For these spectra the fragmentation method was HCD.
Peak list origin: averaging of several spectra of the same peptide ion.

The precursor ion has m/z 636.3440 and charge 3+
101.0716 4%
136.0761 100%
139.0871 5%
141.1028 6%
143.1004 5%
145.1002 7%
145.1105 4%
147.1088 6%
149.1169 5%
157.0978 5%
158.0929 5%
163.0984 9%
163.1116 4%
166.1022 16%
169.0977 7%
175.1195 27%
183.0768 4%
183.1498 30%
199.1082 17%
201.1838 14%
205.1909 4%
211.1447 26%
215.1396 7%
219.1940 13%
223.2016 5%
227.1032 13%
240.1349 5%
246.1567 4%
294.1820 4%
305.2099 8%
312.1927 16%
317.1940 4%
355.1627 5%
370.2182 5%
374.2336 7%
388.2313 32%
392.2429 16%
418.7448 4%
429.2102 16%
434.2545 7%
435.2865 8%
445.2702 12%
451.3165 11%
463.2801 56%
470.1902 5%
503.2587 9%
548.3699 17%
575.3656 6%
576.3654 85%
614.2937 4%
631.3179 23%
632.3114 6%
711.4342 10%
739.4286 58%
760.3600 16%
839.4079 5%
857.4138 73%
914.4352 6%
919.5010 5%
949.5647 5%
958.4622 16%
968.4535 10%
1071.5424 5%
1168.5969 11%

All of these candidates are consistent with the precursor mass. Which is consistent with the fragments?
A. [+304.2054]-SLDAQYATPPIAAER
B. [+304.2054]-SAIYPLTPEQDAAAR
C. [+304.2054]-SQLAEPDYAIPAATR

B
b and y ions that find a matching peak: 2 for A, 17 for B and 2 for C.

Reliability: 99%
Fragment matches:
175.1195,y1
246.1567,y2
317.1940,y3
388.2313,y4
503.2587,y5
631.3179,y6
760.3600,y7
857.4138,y8
429.2102,y8++
958.4622,y9
1071.5424,y10
1168.5969,y11
392.2429,b1
463.2801,b2
576.3654,b3
739.4286,b4
949.5647,b6
158.0929,y1-NH3
370.2182,y4-H2O
614.2937,y6-NH3
839.4079,y8-H2O
445.2702,b2-H2O
435.2865,a2
548.3699,a3
711.4342,a4
183.1498,PL-CO internal
199.1082,TP internal
211.1447,PL internal
215.1396,LT internal
227.1032,PE internal
294.1820,PLT-H2O internal
312.1927,PLT internal
355.1627,PEQ internal
470.1902,PEQD internal
101.0716,imm. Q
136.0761,imm. Y
305.2099,tag ion
632.3114,y6 isotope